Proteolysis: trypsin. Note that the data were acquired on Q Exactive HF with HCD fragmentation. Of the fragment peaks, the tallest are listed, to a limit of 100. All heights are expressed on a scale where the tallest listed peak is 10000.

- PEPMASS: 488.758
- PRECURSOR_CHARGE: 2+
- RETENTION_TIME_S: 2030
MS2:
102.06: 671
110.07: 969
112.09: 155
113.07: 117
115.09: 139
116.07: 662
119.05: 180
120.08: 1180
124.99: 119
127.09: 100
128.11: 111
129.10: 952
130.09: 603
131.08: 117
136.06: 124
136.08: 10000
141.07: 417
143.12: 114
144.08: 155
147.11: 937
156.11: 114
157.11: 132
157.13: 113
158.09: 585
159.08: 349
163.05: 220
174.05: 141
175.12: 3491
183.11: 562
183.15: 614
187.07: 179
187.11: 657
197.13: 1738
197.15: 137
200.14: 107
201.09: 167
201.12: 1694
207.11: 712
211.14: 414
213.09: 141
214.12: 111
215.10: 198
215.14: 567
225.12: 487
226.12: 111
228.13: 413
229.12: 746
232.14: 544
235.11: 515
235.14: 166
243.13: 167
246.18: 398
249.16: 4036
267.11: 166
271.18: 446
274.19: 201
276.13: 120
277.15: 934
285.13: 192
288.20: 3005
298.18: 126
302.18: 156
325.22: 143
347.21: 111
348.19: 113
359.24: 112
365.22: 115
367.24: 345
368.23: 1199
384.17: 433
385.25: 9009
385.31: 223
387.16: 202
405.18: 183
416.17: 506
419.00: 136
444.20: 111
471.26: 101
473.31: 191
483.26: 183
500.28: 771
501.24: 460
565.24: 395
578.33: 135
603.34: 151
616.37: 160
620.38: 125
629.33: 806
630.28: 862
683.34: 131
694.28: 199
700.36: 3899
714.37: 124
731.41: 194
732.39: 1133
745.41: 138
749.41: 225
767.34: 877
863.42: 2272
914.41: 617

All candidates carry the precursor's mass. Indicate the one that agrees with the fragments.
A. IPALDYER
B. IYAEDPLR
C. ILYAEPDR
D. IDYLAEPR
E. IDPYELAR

Answer: B, IYAEDPLR.

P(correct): 99%
Assignments: y1 at 175.12, y2 at 288.20, y3 at 385.25, y4 at 500.28, y5 at 629.33, y6 at 700.36, y7 at 863.42, b2 at 277.15, b3 at 348.19, y1-18 at 157.11, y1-17 at 158.09, y2-17 at 271.18, y3-18 at 367.24, y3-17 at 368.23, y4-17 at 483.26, y6-17 at 683.34, a2 at 249.16, int(PL-28) at 183.15, int(AE) at 201.09, int(YA-28) at 207.11, int(PL) at 211.14, int(DP) at 213.09, int(YA) at 235.11, imm E at 102.06, imm R-17 at 112.09, imm Y at 136.08